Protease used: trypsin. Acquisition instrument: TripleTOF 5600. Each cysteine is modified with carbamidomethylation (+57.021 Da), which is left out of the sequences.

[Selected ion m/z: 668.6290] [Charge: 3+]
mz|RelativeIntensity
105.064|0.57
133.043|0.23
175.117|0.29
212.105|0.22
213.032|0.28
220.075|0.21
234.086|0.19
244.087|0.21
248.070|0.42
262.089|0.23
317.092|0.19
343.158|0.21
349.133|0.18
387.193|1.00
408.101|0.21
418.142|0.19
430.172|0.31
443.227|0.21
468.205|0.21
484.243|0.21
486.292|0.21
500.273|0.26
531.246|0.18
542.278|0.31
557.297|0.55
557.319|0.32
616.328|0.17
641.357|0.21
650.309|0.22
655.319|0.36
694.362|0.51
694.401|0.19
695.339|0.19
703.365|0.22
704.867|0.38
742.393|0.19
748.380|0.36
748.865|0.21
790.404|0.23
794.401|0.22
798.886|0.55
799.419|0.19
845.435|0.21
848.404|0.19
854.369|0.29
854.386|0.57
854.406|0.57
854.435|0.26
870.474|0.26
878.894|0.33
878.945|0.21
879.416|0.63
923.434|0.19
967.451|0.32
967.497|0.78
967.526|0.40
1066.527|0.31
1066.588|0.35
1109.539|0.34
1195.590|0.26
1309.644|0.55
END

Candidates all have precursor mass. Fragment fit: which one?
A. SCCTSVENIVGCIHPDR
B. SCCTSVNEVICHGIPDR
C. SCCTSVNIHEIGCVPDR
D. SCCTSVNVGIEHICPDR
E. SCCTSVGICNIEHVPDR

Answer: B (SCCTSVNEVICHGIPDR). b and y ions with a match: 12 for A, 18 for B, 11 for C, 11 for D and 10 for E.

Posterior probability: 0.99
What each peak is: 175.12 = y1; 387.19 = y3; 500.27 = y4; 557.30 = y5; 694.36 = y6; 854.39 = y7; 967.50 = y8; 484.24 = y8^2+; 1066.53 = y9; 1195.59 = y10; 1309.64 = y11; 655.32 = y11^2+; 704.87 = y12^2+; 748.38 = y13^2+; 798.89 = y14^2+; 878.89 = y15^2+; 248.07 = b2; 408.10 = b3; 220.08 = a2; 468.21 = int ICHG; 133.04 = immonium C(cam)